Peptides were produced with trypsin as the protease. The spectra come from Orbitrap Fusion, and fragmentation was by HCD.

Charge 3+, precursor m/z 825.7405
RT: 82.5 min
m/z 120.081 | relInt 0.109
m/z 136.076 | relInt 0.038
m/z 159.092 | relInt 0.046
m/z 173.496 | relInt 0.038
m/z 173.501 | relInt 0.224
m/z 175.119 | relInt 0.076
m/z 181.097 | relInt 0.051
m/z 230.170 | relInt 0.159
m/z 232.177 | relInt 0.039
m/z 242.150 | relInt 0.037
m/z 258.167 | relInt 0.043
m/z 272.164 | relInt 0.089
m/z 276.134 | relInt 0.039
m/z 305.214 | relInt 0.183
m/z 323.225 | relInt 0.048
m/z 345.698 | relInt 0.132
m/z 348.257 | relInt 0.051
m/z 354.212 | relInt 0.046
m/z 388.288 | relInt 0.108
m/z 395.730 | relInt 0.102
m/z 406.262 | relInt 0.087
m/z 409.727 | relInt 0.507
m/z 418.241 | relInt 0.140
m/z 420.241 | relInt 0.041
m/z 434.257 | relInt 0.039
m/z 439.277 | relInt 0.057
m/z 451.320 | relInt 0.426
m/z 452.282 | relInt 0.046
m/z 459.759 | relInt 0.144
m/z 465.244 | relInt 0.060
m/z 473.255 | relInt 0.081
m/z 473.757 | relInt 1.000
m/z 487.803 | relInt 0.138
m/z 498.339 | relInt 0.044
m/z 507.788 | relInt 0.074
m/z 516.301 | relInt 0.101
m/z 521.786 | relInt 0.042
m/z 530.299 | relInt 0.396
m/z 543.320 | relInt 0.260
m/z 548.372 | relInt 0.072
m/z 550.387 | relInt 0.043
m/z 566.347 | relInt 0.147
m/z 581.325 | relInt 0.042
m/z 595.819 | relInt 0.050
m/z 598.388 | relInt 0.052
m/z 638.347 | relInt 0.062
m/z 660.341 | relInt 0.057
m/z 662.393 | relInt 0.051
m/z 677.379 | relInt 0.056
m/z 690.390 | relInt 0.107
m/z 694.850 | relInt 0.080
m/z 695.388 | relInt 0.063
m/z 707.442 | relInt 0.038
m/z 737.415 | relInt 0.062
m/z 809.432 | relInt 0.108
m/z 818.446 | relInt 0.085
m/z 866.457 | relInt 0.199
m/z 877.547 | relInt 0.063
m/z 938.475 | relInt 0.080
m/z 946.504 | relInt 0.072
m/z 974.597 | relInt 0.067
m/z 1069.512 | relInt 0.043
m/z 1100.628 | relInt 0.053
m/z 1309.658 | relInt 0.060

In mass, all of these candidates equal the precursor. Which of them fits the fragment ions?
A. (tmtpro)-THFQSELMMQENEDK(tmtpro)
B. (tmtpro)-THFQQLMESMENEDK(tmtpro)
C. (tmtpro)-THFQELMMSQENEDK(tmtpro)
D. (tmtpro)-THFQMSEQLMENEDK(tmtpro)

B
Number of matched b and y ions: 12 for A, 18 for B, 12 for C and 13 for D.

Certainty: 99%
Fragment assignments:
120.08,imm F
242.15,internal QL
272.16,b2++
276.13,internal FQ
305.21,tag ion
345.70,b3++
406.26,b1
409.73,b4++
451.32,y1
465.24,b5-NH3++
473.76,b5++
521.79,b6-NH3++
530.30,b6++
543.32,b2
566.35,y2
595.82,b7++
660.34,b8++
662.39,a3
677.38,y3-H2O
690.39,b3
694.85,b9-H2O++
695.39,y3
809.43,y4
818.45,b4
938.48,y5
946.50,b5
1069.51,y6